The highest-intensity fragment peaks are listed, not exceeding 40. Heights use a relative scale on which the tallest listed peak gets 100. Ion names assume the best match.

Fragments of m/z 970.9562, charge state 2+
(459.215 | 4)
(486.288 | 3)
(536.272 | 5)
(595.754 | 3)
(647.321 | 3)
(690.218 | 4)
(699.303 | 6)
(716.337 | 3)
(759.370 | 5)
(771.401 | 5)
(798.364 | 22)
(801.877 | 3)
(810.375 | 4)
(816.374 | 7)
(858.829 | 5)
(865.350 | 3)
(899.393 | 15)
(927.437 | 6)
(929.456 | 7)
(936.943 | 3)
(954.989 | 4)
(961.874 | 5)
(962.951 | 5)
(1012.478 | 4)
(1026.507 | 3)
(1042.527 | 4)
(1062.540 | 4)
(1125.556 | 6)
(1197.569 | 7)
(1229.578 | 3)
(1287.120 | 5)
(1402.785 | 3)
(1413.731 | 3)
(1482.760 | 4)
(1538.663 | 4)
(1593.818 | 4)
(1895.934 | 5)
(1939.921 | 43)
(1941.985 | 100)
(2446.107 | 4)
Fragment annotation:
y5	699.303
y7 +EA	899.393
y8 +I	1012.478
y9 +L	1125.556
b4	459.215
b8	816.374
b9 +L	929.456
b10 +I	1042.527
b8-H2O	798.364
First choice: LSEEASQALIEAYVDM(+15.99)R
Confidence: 90%
Close rivals: none close
Calculated monoisotopic mass: 1939.9197 Da; Precursor mass error: -11.3 ppm; Intensity explained: 23%; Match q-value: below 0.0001; From protein: DNA replication licensing factor MCM4 (MCM4, P33991); Protein's organism: Homo sapiens; Measured neutral mass: 1939.898 Da

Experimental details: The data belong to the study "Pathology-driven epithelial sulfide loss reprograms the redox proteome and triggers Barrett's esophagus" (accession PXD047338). Sample species: Homo sapiens. Recorded for this sample: material: esophageal biopsy. Digestion enzyme: trypsin. Measurements were performed with timsTOF Pro 2 as the instrument.